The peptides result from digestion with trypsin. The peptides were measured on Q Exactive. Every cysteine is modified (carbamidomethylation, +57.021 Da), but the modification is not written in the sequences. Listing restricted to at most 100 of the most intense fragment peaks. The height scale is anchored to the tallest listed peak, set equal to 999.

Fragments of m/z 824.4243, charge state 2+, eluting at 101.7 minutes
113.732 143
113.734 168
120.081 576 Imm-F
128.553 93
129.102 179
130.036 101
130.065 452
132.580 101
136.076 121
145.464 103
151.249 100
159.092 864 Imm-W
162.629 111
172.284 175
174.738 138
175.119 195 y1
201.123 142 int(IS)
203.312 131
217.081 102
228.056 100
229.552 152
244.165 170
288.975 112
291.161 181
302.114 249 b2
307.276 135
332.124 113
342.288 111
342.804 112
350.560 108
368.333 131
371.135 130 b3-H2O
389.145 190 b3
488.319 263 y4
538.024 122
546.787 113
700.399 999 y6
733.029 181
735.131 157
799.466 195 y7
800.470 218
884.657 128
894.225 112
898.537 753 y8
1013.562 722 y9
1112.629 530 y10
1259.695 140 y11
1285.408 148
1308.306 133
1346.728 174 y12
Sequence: WDSFVDVVPDLISR 99%
Modifications: none
Chemical formula: C76H114N18O23
Explained intensity: 55%
Bonds covered: 9 of 13
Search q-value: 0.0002
Precursor neutral mass: 1646.834 Da